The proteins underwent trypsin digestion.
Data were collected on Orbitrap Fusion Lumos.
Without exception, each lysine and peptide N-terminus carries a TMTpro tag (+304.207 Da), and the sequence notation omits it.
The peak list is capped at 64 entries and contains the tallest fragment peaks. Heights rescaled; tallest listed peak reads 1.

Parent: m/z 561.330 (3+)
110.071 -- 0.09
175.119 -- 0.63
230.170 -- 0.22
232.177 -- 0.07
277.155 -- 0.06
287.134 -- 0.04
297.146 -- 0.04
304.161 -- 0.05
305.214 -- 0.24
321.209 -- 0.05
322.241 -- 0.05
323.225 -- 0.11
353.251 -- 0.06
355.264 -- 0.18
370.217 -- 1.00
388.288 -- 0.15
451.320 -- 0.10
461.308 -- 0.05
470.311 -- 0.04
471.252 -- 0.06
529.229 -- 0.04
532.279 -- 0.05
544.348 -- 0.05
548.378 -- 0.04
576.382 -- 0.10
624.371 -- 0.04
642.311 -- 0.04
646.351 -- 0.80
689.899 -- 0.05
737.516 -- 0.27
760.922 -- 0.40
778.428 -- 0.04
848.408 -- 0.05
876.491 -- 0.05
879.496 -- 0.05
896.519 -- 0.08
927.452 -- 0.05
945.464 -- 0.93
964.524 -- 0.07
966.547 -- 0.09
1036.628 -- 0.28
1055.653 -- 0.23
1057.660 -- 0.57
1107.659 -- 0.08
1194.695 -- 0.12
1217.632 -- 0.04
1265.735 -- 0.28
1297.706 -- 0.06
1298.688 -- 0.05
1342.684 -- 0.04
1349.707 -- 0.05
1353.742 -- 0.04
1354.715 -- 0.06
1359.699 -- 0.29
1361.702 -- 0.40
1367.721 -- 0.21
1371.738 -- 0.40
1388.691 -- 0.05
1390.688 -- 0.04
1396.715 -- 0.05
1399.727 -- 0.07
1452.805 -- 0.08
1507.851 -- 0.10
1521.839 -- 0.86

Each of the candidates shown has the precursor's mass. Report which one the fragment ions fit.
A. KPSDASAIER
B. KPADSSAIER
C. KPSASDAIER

Answer: A, KPSDASAIER. Looking at matched b and y ions, we get 12 for A, 9 for B and 9 for C.

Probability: 0.99
Assignments: 175.119 = y1 | 304.161 = y2 | 646.351 = y6 | 848.408 = y8 | 945.464 = y9 | 737.516 = b1 | 461.308 = b3(2+) | 1036.628 = b4 | 1107.659 = b5 | 1194.695 = b6 | 1265.735 = b7 | 1507.851 = b9 | 287.134 = y2-17 | 471.252 = y4-17 | 927.452 = y9-18 | 624.371 = b7-18(2+) | 305.214 = intact tag